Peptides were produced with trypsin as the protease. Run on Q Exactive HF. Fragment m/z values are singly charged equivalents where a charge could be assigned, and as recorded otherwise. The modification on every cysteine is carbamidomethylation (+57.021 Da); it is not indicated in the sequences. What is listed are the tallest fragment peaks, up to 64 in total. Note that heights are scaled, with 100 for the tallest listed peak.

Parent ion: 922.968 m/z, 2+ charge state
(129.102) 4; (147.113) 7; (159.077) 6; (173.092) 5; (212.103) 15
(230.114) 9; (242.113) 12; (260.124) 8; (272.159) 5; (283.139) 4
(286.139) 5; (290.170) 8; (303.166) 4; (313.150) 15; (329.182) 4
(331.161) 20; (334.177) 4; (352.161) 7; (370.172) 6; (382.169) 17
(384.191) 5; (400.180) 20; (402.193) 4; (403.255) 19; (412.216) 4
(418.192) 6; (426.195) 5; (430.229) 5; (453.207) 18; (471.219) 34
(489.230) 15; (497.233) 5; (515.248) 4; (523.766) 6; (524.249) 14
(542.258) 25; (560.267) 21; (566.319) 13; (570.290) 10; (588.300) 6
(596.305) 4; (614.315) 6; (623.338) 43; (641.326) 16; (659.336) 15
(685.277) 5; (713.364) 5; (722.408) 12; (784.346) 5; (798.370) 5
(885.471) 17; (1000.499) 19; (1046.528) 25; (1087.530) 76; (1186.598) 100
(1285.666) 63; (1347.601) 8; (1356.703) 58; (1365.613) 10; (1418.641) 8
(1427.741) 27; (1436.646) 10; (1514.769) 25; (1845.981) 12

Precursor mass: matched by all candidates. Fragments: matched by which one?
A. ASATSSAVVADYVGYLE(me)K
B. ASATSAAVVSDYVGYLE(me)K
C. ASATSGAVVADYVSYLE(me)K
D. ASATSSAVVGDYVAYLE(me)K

Choice B (ASATSAAVVSDYVGYLE(me)K).

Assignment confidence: high, 90%
Fragment ions: 129.102 y1-H2O | 147.113 y1 | 159.077 b2 | 173.092 AT internal | 212.103 b3-H2O | 230.114 b3 | 242.113 SAT-H2O internal | 260.124 SAT internal | 272.159 y2-H2O | 290.170 y2 | 303.166 a4 | 313.150 b4-H2O | 329.182 SAAV internal | 331.161 b4 | 334.177 GYL internal | 400.180 b5-H2O | 403.255 y3 | 418.192 b5 | 471.219 b6-H2O | 489.230 b6 | 542.258 b7-H2O | 560.267 b7 | 566.319 y4 | 623.338 y5 | 641.326 b8-H2O | 659.336 b8 | 722.408 y6 | 885.471 y7 | 1000.499 y8 | 1087.530 y9 | 1186.598 y10 | 1285.666 y11 | 1356.703 y12 | 1427.741 y13 | 1514.769 y14